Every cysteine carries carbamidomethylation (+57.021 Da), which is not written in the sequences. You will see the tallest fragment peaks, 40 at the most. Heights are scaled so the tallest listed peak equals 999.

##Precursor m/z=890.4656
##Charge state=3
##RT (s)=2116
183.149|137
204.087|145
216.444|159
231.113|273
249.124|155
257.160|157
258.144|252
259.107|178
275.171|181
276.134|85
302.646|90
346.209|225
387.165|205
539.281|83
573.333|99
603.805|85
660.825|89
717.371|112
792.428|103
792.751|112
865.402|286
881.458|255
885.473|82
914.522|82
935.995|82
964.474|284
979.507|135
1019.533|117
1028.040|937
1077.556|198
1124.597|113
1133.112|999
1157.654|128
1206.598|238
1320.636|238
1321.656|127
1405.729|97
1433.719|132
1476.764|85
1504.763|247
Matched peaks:
  249.124 a2
  258.144 LGS internal
  259.107 b2-H2O
  387.165 b3-H2O
  885.473 y17 2+
  935.995 y18 2+
  979.507 y19 2+
  1019.533 y20-NH3 2+
  1028.040 y20 2+
  1124.597 y22-NH3 2+
  1133.112 y22 2+
Hits:
- EFQPLPSTSQTAAALGSFHGTPLRR: 0.60
Observed mass: 2668.375 Da

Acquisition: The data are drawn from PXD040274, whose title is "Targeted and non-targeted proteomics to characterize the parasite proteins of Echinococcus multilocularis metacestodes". The material is from Echinococcus multilocularis. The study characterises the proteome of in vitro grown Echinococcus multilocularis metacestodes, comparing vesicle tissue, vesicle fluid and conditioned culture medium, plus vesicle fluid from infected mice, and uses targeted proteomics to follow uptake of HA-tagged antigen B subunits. Sample conditions: material: metacestode vesicle tissue; method: nanoLC C18, Q Exactive, data-dependent label-free. The protease used was trypsin. Which fragmentation method? HCD.